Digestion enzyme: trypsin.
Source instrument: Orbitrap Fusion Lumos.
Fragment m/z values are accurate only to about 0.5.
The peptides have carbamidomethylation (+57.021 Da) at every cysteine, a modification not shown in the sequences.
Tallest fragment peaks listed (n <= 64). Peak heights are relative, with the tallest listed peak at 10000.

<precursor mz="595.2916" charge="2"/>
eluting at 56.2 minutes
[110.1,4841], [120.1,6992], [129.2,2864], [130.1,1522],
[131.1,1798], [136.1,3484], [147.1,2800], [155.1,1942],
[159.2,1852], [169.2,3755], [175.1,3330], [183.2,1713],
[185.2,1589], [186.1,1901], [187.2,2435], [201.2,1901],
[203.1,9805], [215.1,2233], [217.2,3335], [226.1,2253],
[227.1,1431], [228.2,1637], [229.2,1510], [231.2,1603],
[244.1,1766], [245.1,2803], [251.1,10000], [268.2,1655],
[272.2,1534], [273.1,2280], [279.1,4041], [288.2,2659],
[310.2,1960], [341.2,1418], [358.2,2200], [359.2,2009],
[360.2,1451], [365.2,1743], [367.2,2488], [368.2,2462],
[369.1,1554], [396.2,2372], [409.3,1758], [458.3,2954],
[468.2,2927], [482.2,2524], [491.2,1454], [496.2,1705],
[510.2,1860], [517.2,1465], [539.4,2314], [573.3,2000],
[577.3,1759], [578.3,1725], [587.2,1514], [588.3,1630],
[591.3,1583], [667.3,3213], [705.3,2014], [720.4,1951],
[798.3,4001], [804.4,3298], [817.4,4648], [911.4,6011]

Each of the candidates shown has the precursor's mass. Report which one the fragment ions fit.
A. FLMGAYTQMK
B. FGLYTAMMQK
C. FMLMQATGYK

Chosen: C (FMLMQATGYK).

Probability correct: 99%
Ion assignments:
mz,ion
251.1,a2
911.4,y8
279.1,b2
798.3,y7
136.1,imm(Y)
667.3,y6
468.2,y4
147.1,y1
367.2,y3
539.4,y5
705.3,b6-17
310.2,y2